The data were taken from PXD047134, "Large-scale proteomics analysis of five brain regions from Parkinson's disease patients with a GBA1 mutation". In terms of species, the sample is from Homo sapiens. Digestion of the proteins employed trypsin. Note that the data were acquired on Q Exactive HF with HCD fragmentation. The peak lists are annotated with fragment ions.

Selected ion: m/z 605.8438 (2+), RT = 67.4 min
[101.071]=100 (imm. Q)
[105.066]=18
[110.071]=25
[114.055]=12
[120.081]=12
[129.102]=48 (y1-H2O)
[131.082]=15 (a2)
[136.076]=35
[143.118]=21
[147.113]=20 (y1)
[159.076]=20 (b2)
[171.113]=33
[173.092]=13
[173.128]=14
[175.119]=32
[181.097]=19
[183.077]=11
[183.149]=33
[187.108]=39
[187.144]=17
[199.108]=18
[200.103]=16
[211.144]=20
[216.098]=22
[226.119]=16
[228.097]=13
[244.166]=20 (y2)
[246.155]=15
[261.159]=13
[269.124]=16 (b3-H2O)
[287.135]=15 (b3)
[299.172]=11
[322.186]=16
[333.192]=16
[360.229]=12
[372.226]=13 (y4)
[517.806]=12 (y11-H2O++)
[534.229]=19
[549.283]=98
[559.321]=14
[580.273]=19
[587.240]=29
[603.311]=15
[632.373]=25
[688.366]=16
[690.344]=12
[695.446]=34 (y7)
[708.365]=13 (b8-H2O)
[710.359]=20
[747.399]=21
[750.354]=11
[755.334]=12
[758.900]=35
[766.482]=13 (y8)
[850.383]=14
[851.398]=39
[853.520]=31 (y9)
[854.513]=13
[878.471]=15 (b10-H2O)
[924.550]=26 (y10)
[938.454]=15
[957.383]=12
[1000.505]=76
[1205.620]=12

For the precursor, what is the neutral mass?
1209.673 Da, found by subtracting 1.00728 from the m/z and multiplying the difference by 2.

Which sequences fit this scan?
{"ASQASAPILGAPK": 0.99}

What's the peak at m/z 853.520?
m/z: 853.520 | Ion: y9 | Description: the last 9 residues (SAPILGAPK), charge 1+